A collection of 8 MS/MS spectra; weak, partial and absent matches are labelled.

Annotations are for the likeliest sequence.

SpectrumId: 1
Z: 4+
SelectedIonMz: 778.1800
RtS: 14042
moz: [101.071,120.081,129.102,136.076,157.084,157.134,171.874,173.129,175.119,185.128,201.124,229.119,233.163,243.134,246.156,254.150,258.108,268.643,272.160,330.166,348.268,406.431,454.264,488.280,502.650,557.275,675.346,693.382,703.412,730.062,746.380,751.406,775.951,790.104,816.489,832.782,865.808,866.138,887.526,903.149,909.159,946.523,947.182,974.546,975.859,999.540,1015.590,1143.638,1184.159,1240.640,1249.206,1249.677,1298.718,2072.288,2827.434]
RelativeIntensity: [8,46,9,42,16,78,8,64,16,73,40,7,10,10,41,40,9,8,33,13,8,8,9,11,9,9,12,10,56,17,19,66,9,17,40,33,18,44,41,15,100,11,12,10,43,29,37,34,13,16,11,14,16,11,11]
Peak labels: y1+ at 175.119; y2+ at 246.156; y4+ at 488.280; y6+ at 703.412; y7+ at 816.489; y8+ at 887.526; y9+ at 1015.590; y10+ at 1143.638; y12++ at 693.382; y21++ at 1184.159; y22+++ at 832.782; y23+++ at 865.808; y25+++ at 946.523; b2+ at 185.128; b3+ at 272.160; b3-H2O+ at 254.150; b18-H2O++ at 974.546; a2+ at 157.134; internal SL-CO at 173.129; internal SL at 201.124; internal EV at 229.119; internal LE at 243.134; internal QE at 258.108; internal SLE at 330.166; imm(Q) at 101.071; y23+++ isotope at 866.138
Best hit: IASLEVENQSLRGVVQELQQAISKLEAR selected as M+1
Assignment confidence: fairly high
Modified residues: none
Theoretical neutral mass: 3107.6939 Da
From protein: Elongation factor 1-delta (EEF1D, P29692)

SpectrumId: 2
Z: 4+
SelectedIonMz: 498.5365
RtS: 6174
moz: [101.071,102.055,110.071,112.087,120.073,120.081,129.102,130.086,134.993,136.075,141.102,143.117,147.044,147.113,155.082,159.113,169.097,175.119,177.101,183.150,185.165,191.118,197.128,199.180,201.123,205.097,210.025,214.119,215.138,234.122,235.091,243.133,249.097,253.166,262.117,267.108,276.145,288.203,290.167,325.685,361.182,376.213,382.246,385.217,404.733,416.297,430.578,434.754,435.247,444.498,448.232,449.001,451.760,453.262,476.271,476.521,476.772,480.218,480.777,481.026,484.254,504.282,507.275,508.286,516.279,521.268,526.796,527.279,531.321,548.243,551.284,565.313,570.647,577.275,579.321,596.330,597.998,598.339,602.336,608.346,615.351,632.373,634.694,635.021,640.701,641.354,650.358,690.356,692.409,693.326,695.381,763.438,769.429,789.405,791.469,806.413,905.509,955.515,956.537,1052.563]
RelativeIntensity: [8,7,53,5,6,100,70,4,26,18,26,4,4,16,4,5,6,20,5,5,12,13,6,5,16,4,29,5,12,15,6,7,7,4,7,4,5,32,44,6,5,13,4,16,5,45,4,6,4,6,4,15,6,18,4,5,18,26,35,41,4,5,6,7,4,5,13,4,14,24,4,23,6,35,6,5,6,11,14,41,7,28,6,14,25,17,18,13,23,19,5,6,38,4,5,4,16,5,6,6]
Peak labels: y1+ at 147.113; y3+ at 416.297; y4+ at 531.321; y5+ at 632.373; y6+ at 769.429; y6++ at 385.217; y7++ at 434.754; y7+++ at 290.167; y8++ at 508.286; y9++ at 565.313; y14+++ at 570.647; y15+++ at 608.346; y16+++ at 640.701; y16++++ at 480.777; b2+ at 169.097; b6+ at 650.358; b6++ at 325.685; b7+ at 763.438; y1-H2O+ at 129.102; y1-NH3+ at 130.086; y5-NH3+ at 615.351; y6-H2O++ at 376.213; a2+ at 141.102; internal PIRPD at 579.321; internal PIRPDI at 692.409; imm(H) at 110.071; imm(R-NH3) at 112.087; imm(F) at 120.081; y16++++ isotope at 481.026
Best hit: APIRPDIVNFVHTN[Deamidated]LRK
Assignment confidence: high
Modified residues: deamidation on N14
Theoretical neutral mass: 1990.1112 Da
Mass error: +2.8 ppm
From protein: Large ribosomal subunit protein uL4 (RPL4, P36578)

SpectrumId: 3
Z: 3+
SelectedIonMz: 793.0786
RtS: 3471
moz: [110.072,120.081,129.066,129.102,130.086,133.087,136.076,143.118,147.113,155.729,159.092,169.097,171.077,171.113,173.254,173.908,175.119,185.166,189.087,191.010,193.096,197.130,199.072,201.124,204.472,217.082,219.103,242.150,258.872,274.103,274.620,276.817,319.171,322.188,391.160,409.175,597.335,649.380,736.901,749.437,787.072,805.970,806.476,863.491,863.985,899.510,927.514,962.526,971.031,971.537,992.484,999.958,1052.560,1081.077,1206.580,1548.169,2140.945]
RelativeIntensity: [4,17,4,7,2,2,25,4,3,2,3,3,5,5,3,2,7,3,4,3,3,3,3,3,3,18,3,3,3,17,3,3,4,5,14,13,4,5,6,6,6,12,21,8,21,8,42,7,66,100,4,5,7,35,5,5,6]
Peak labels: y1+ at 175.119; y11++ at 649.380; y13++ at 749.437; y14++ at 805.970; y15++ at 863.491; y17++ at 927.514; y18++ at 971.031; y19++ at 1052.560; y20++ at 1081.077; b2+ at 217.082; b3+ at 274.103; y18-NH3++ at 962.526; b2-H2O+ at 199.072; a2+ at 189.087; p-H2O+++ at 787.072; internal GA at 129.066; internal PV at 197.130; internal IS at 201.124; imm(Y) at 136.076; y14++ isotope at 806.476; y18++ isotope at 971.537
Best hit: TDGYSGADISIIVRDALMQPVR
Assignment confidence: fairly high
Modified residues: none
Theoretical neutral mass: 2376.2107 Da
Mass error: +1.4 ppm
From protein: Vacuolar protein sorting-associated protein 4B (VPS4B, O75351)

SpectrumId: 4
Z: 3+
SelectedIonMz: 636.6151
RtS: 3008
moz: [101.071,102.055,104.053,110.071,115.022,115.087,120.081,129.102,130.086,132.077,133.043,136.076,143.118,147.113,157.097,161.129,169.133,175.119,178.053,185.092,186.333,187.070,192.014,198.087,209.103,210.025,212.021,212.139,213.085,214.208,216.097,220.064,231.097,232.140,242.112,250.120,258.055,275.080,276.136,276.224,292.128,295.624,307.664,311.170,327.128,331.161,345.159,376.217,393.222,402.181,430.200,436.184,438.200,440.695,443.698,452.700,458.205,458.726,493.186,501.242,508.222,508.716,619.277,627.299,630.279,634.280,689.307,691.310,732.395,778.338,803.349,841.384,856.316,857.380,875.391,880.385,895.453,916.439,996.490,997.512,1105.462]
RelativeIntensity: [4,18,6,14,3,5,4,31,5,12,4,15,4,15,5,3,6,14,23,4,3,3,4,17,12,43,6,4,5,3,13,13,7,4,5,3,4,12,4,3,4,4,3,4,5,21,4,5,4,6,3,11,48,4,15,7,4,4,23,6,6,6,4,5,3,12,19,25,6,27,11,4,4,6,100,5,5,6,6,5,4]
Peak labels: y1+ at 147.113; y3+ at 436.184; y5+ at 634.280; y6+ at 691.310; y7+ at 778.338; y8+ at 875.391; y8++ at 438.200; y10+ at 1105.462; b2+ at 276.136; b4+ at 493.186; b5++ at 295.624; b6+ at 689.307; b6++ at 345.159; b7+ at 803.349; b7++ at 402.181; b8++ at 452.700; y1-H2O+ at 129.102; y1-NH3+ at 130.086; y8-H2O+ at 857.380; b2-CH4SO+ at 212.139; b8-H2O++ at 443.698; b9-H2O++ at 508.222; b9-NH3++ at 508.716; internal PS-CO at 157.097; internal PS at 185.092; internal NT-H2O at 198.087; internal TE-H2O at 213.085; internal NT at 216.097; internal TE at 231.097; internal PSG at 242.112; internal PVN at 311.170; imm(E) at 102.055; imm(M) at 104.053; imm(C(cam)) at 133.043
Best hit: M[Oxidation]KGC[Carbamidomethyl]PVNTEPSGPTC[Carbamidomethyl]EK
Assignment confidence: high
Modified residues: oxidation on M1, carbamidomethylation on C4 and carbamidomethylation on C15
Theoretical neutral mass: 1906.8223 Da
Mass error: +0.6 ppm
From protein: Holocytochrome c-type synthase (HCCS, P53701)

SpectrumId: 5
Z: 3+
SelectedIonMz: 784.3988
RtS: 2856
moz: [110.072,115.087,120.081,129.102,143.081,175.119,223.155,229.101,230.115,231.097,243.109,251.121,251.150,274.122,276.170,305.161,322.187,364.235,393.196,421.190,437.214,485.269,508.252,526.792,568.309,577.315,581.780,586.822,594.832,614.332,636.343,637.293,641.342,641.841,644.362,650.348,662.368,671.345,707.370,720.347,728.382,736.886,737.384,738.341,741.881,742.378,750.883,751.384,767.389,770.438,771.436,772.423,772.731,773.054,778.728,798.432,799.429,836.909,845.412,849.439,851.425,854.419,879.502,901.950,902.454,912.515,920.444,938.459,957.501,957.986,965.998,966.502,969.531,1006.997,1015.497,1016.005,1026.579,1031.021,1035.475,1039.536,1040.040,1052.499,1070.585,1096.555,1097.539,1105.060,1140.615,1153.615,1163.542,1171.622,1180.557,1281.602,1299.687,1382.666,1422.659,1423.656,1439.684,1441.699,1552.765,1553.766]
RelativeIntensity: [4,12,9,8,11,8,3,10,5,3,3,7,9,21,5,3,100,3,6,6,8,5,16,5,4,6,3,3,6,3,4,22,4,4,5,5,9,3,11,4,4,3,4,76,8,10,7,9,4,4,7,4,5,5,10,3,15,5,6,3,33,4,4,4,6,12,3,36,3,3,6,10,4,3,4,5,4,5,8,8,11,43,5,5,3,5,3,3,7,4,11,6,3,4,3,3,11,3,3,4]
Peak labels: y1+ at 175.119; y2+ at 322.187; y3+ at 437.214; y4+ at 508.252; y5+ at 637.293; y6+ at 738.341; y7+ at 851.425; y8+ at 938.459; y9+ at 1052.499; y10+ at 1180.557; y11+ at 1281.602; y12+ at 1382.666; y13+ at 1439.684; y13++ at 720.347; y14+ at 1552.765; y15++ at 845.412; y16++ at 901.950; y17++ at 965.998; y18++ at 1039.536; y19++ at 1105.060; b2+ at 143.081; b3+ at 274.122; b4+ at 421.190; b6+ at 662.368; b7+ at 799.429; b8+ at 912.515; b9+ at 969.531; b9++ at 485.269; b10+ at 1070.585; b11+ at 1171.622; b12+ at 1299.687; b12++ at 650.348; b13++ at 707.370; b14++ at 750.883; b18++ at 957.986; b19++ at 1015.497; y2-NH3+ at 305.161; y8-H2O+ at 920.444; y9-NH3+ at 1035.475; y10-NH3+ at 1163.542; y10-H2O++ at 581.780; y13-NH3+ at 1422.659; y18-NH3++ at 1031.021; y19-NH3++ at 1096.555; b6-H2O+ at 644.362; b10-H2O++ at 526.792; b11-H2O+ at 1153.615; b11-H2O++ at 577.315; b12-H2O++ at 641.342; b12-NH3++ at 641.841; b14-H2O++ at 741.881; b14-NH3++ at 742.378; b16-NH3++ at 849.439; b19-NH3++ at 1006.997; a2+ at 115.087; a4+ at 393.196; a7+ at 771.436; p-NH3+++ at 778.728; internal LH-CO at 223.155; internal TQ at 230.115; internal TE at 231.097; internal QN at 243.109; internal LH at 251.150; internal FK at 276.170; internal LHL at 364.235; imm(H) at 110.072; imm(F) at 120.081; b14++ isotope at 751.384; y16++ isotope at 902.454; y17++ isotope at 966.502; b19++ isotope at 1016.005; y18++ isotope at 1040.040; y13-NH3+ isotope at 1423.656; y14+ isotope at 1553.766
Best hit: AAMFKLHLGTTQNSLTEADFR
Assignment confidence: high
Modified residues: none
Theoretical neutral mass: 2350.1740 Da
Mass error: +0.3 ppm
From protein: Vacuolar protein sorting-associated protein 4B (VPS4B, O75351)

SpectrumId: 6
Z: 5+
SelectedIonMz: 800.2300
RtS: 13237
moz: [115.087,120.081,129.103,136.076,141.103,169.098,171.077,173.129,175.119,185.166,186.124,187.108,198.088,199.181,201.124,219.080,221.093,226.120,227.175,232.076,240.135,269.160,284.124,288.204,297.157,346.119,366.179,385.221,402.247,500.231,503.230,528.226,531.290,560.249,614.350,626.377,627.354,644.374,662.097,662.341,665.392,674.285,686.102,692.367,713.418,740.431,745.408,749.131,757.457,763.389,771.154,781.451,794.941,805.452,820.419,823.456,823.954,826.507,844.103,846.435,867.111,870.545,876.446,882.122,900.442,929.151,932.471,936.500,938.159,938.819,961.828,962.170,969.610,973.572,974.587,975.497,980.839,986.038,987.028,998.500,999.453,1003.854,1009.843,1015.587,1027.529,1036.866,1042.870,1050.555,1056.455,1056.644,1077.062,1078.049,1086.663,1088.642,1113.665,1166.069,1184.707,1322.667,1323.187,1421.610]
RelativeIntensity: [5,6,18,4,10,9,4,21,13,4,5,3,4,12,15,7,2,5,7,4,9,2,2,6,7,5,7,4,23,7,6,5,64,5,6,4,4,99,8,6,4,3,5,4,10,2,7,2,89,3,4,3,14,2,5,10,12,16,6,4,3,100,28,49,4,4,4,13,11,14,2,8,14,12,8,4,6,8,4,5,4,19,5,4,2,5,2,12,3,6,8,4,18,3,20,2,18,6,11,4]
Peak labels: y1+ at 175.119; y2+ at 288.204; y3+ at 402.247; y4+ at 531.290; y5+ at 644.374; y6+ at 757.457; y7+ at 870.545; y8+ at 969.610; y9+ at 1056.644; y10+ at 1113.665; y11+ at 1184.707; b2+ at 201.124; b6+ at 614.350; b7+ at 713.418; b8+ at 826.507; b9+ at 973.572; b10+ at 1086.663; b12++ at 665.392; b13++ at 745.408; b14++ at 794.941; b15++ at 823.456; b17++ at 936.500; b18++ at 986.038; b19++ at 1050.555; b22+++ at 820.419; b23+++ at 844.103; b24++ at 1323.187; b27+++ at 962.170; y3-NH3+ at 385.221; y5-NH3+ at 627.354; y6-NH3+ at 740.431; a2+ at 173.129; internal PA-CO at 141.103; internal PA at 169.098; internal GK at 186.124; internal SV at 187.108; internal LL-CO at 199.181; internal LL at 227.175; internal AC[Carbamidomethyl] at 232.076; internal PAA at 240.135; internal GPE at 284.124; internal PAAG at 297.157; internal KDC[Carbamidomethyl]V at 503.230; imm(F) at 120.081; b15++ isotope at 823.954
Best hit: SLLGKDVLFLKDC[Carbamidomethyl]VGPEVEKAC[Carbamidomethyl]AN[Deamidated]PAAGSVILLENLR
Assignment confidence: low
Next best: SLLGKDVLFLKDC[Carbamidomethyl]VGPEVEKAC[Carbamidomethyl]ANPAAGSVILLENLR selected as M+1 (low)
From protein: Phosphoglycerate kinase 1 (PGK1, P00558)

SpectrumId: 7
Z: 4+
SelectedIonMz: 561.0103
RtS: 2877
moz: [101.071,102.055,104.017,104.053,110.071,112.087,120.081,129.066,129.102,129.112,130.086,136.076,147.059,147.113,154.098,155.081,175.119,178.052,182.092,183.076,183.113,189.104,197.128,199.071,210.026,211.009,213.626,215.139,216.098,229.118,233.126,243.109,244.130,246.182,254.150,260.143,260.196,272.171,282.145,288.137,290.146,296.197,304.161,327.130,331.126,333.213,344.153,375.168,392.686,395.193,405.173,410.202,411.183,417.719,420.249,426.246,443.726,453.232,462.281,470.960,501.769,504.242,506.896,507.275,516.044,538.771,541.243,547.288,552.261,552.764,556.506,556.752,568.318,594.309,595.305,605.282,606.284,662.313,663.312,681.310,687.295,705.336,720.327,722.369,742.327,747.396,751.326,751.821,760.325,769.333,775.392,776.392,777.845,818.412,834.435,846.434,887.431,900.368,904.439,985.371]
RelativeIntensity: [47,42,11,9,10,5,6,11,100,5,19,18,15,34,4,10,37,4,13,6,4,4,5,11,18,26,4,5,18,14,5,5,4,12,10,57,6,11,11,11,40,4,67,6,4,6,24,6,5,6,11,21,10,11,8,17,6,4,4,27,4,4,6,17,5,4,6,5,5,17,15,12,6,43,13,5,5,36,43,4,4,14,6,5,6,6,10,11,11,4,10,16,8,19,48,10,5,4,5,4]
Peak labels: y1+ at 147.113; y2+ at 246.182; y3+ at 333.213; y4+ at 420.249; y5+ at 507.275; y6+ at 594.309; y7+ at 722.369; y13++ at 720.327; y14++ at 777.845; y16+++ at 605.282; y18+++ at 681.310; b13++ at 760.325; y1-H2O+ at 129.102; y1-NH3+ at 130.086; y7-NH3+ at 705.336; y14-NH3++ at 769.333; b2-H2O+ at 182.092; b2-NH3+ at 183.076; b3-NH3+ at 282.145; b4-H2O+ at 410.202; b4-NH3+ at 411.183; b5-H2O+ at 541.243; b7-H2O++ at 392.686; b8-NH3+ at 900.368; b12-NH3++ at 687.295; b13-H2O++ at 751.326; b13-NH3++ at 751.821; a1+ at 101.071; p-H2O++++ at 556.506; p-NH3++++ at 556.752; internal MKN[Deamidated] at 375.168; imm(E) at 102.055; imm(M) at 104.053
Best hit: QAVEMKN[Deamidated]DKSEEEQSSSSVK
Assignment confidence: high
Modified residues: deamidation on N7
Theoretical neutral mass: 2240.0114 Da
Mass error: +0.3 ppm
From protein: Heterogeneous nuclear ribonucleoproteins C1/C2 (HNRNPC, P07910)

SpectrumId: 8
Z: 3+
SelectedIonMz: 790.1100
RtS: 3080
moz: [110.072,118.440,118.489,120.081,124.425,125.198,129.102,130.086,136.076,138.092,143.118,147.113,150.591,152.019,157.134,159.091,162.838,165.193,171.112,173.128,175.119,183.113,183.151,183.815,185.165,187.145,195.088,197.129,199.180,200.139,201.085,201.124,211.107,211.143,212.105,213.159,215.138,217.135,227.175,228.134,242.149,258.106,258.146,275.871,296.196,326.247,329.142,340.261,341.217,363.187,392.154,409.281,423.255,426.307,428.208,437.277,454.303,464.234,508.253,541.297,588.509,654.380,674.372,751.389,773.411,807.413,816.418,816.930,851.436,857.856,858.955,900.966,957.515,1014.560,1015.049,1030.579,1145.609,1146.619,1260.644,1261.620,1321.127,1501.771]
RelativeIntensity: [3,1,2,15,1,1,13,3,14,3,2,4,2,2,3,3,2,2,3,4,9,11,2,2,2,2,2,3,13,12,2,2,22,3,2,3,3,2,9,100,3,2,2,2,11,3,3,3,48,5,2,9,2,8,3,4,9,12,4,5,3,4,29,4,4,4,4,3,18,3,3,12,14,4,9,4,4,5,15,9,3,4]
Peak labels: y1+ at 147.113; y3+ at 363.187; y4+ at 464.234; y6+ at 674.372; y10+ at 1145.609; y11+ at 1260.644; y14+ at 1501.771; y14++ at 751.389; y16++ at 851.436; y17++ at 900.966; y18++ at 957.515; b2+ at 228.134; b3+ at 341.217; b4+ at 454.303; y1-H2O+ at 129.102; y1-NH3+ at 130.086; y2-H2O+ at 258.146; b2-NH3+ at 211.107; b4-NH3+ at 437.277; a2+ at 200.139; a4+ at 426.307; internal VA-CO at 143.118; internal VA at 171.112; internal PI-CO at 183.151; internal IV-CO at 185.165; internal IT-CO at 187.145; internal IT-H2O at 197.129; internal II-CO at 199.180; internal AE at 201.085; internal PI at 211.143; internal IV at 213.159; internal IT at 215.138; internal II at 227.175; internal GAI at 242.149; internal AEG at 258.106; internal AEGA at 329.142; internal III at 340.261; y10+ isotope at 1146.619
Best hit: LNIIIVAEGAIDTQNKPITSEK selected as M+1
Assignment confidence: fairly high
Modified residues: none
Theoretical neutral mass: 2366.3057 Da
From protein: ATP-dependent 6-phosphofructokinase, platelet type (PFKP, Q01813)

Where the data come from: The biological source of the sample is Homo sapiens. Digestion protease: trypsin. Note that fragmentation was by HCD.